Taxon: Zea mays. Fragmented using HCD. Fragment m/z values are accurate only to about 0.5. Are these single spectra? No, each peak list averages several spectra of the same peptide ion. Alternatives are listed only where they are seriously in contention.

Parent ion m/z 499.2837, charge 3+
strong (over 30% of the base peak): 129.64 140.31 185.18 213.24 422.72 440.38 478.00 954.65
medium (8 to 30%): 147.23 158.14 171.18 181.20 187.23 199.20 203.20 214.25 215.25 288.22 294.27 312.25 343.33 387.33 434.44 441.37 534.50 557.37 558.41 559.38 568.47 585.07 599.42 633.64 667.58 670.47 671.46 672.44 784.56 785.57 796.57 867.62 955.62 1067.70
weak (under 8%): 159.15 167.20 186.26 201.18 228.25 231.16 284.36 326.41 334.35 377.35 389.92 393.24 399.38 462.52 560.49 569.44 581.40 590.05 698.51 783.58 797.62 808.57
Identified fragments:
147.23: y1 +K
343.33: y3 +PV
440.38: y4 +P
568.47: y5 +K
667.58: y6 +V
334.35: y6(2+)
796.57: y7 +E
867.62: y8 +A
434.44: y8(2+)
954.65: y9 +S
478.00: y9(2+)
1067.70: y10 +I
534.50: y10(2+)
585.07: y11(2+) +T
633.64: y12(2+) +P
422.72: y12(3+)
231.16: b2 +ET
228.25: y2-H2O
389.92: y7-H2O(2+)
213.24: b2-H2O
203.20: a2
441.37: y4 iso1
569.44: y5 iso1
797.62: y7 iso1
955.62: y9 iso1
What it could be:
1. ETPTISAEVKPPVK: secure, 99%
Mods: none | Matched intensity: 49% | Bond coverage: 11 of 13 | Order not fixed by the main ion series: E1-T2, P12-V13